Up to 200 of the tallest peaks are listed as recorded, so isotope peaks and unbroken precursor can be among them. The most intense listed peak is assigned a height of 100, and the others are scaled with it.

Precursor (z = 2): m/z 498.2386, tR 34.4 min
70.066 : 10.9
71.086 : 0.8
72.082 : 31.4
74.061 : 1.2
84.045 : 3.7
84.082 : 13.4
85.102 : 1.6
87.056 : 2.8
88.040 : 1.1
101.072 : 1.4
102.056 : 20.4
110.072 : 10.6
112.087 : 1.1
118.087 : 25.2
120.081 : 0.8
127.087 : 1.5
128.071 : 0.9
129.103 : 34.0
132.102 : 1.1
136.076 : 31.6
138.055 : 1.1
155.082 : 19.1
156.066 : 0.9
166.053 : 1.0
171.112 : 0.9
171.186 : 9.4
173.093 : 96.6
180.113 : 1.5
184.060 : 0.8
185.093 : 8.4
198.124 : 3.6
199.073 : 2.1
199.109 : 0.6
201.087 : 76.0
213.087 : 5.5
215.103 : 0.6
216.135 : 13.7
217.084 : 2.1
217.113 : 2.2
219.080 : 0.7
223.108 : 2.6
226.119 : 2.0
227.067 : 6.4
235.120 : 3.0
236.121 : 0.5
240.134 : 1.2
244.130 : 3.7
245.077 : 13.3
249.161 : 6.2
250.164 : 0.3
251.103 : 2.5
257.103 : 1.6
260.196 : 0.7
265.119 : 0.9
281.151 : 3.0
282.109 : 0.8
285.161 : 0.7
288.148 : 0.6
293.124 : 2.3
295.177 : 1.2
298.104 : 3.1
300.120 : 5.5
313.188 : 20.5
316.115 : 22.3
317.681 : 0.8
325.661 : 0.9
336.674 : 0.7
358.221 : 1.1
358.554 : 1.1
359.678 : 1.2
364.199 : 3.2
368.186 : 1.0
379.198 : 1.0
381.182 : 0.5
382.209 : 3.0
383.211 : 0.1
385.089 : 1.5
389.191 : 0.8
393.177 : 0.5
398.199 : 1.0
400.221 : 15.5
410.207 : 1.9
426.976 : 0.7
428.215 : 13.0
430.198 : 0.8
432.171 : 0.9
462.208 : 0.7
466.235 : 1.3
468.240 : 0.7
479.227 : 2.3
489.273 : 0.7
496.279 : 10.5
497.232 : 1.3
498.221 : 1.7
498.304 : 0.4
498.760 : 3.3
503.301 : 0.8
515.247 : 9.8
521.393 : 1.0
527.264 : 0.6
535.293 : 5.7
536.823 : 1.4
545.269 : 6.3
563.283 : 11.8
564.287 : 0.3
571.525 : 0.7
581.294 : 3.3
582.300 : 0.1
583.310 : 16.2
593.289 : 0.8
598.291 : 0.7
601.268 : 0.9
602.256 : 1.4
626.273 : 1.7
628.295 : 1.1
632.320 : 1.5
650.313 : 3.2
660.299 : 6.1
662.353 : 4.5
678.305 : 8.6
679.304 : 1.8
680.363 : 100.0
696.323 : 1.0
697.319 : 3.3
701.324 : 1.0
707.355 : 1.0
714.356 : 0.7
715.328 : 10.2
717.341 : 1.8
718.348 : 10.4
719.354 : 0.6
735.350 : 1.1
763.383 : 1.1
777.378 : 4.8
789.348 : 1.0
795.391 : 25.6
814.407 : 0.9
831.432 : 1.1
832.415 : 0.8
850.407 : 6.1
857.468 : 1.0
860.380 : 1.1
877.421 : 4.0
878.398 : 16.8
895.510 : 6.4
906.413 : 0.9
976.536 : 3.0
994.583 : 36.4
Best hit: AEDPSKSYV
Probability: 0.99
Modifications: none; Elemental formula: C43H66N10O17; Mass error: +1.9 ppm; Explained intensity: 70%; Bond coverage: 7 of 8; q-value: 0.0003; Source protein: Histone acetyltransferase type B catalytic subunit (HAT1, O14929); Neutral mass: 994.463 Da; Order taken from the database: A1-E2
Interpreted peaks: P immonium (70.066), V immonium (72.082), E-H2O immonium (84.045), K-NH3 immonium (84.082), D immonium (88.040), E immonium (102.056), y1 (118.087), Y immonium (136.076), a2 (173.093), internal PS (185.093), internal SK-H2O (198.124), b2 (201.087), internal DP (213.087), internal SK (216.135), internal ED-CO (217.084), internal SY-CO (223.108), internal ED-H2O (227.067), internal ED (245.077), internal SY (251.103), y2 (281.151), internal DPS-H2O (282.109), internal PSK-H2O (295.177), b3-H2O (298.104), internal DPS (300.120), internal PSK (313.188), b3 (316.115), y3 (368.186), internal KSY (379.198), y7-H2O^2+ (389.191), y7^2+ (398.199), internal PSKS (400.221), internal DPSK (428.215), internal SKSY (466.235), y4 (496.279), internal PSKSY (563.283), internal PSKSY iso1 (564.287), y5 (583.310), b6 (628.295), y6-H2O (662.353), y6 (680.363), b7-H2O (697.319), b7 (715.328), y7-H2O (777.378), y7 (795.391), b8-H2O (860.380), b8 (878.398)

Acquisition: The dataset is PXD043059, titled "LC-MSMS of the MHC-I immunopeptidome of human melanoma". The biological material was derived from Homo sapiens. Sample conditions: extract: MHC class I immunoprecipitated peptides. Proteolytic digestion was not part of the sample preparation. Data acquired on orbitrap.